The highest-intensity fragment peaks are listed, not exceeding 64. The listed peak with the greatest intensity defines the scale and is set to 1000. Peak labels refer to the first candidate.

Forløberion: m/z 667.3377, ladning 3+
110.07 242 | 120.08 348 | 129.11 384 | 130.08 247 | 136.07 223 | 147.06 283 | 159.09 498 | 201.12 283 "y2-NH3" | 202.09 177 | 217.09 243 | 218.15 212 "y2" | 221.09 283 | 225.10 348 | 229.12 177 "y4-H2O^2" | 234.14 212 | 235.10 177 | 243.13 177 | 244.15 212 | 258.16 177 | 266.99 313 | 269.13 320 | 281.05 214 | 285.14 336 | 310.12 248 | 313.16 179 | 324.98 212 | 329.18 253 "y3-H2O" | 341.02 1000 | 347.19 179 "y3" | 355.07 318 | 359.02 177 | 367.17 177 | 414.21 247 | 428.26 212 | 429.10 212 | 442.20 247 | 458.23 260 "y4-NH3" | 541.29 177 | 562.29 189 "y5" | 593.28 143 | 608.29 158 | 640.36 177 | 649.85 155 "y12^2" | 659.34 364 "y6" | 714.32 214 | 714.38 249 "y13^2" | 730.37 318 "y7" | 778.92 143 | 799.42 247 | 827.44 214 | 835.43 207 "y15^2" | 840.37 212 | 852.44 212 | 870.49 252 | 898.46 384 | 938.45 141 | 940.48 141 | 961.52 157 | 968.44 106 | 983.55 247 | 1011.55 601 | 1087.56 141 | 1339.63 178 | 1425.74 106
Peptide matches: {"GGSELEEVRAELAPSQEAK": "strong"}
Formula: C83H138N24O33
Monoisotopic mass: 1998.9858 Da
Precursor error: +2.7 ppm
Protein: Nuclear autoantigenic sperm protein (NASP, P27123)
Taxon: Oryctolagus cuniculus
Observed mass: 1998.991 Da
Residues the ladder does not order: G1-E4, L5-E6, V8-L12, S15-Q16, A18-K19

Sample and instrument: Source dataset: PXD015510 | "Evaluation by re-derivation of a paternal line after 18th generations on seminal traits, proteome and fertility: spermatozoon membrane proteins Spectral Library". The material is from Oryctolagus cuniculus cuniculus. Conditions of this sample: strain: paternal line R; material: spermatozoa. Digest: trypsin. The instrument was TripleTOF 5600.